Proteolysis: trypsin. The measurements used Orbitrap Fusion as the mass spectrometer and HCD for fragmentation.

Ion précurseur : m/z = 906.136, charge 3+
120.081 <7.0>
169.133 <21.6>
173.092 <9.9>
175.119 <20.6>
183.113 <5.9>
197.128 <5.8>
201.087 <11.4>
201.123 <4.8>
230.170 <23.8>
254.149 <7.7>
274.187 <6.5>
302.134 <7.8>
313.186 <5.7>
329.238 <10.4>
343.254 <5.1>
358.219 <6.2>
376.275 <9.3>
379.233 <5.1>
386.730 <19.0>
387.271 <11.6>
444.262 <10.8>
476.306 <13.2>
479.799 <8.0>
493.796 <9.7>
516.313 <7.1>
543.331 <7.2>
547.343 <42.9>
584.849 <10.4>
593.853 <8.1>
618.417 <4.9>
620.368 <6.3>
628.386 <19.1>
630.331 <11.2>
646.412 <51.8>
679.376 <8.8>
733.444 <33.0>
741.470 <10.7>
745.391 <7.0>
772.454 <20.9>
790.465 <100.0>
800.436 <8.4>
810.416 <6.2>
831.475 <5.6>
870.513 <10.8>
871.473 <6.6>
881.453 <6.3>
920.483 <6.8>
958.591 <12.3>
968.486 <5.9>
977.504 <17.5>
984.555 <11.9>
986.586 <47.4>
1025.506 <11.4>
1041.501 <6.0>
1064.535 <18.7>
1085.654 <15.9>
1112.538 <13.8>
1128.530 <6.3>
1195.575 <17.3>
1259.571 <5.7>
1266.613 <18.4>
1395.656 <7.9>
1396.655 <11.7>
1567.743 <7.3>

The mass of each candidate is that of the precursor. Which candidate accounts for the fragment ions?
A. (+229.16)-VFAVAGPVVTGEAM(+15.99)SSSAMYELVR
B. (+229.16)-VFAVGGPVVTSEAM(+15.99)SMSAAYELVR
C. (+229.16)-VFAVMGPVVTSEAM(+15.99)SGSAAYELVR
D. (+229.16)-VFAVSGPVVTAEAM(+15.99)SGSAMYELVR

Best fit: D
Match counts for b and y ions: 12 for A, 9 for B, 9 for C and 19 for D.

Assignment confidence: 99%
What each peak is: 120.081 imm. F; 169.133 int(PV-28); 173.092 int(TA); 175.119 y1; 183.113 int(VT-18); 197.128 int(PV); 201.087 int(AE); 201.123 int(VT); 230.170 intact tag; 254.149 int(GPV); 274.187 y2; 302.134 int(TAE); 329.238 b1; 387.271 y3; 476.306 b2; 516.313 y4; 547.343 b3; 618.417 a4; 646.412 b4; 679.376 y5; 733.444 b5; 772.454 b6-18; 790.465 b6; 810.416 y6; 881.453 y7; 958.591 a8; 968.486 y8; 986.586 b8; 1025.506 y9; 1085.654 b9; 1112.538 y10; 1195.575 y11-64; 1259.571 y11; 1266.613 y12-64; 1395.656 y13-64; 1396.655 y13-64 isotope; 1567.743 y15-64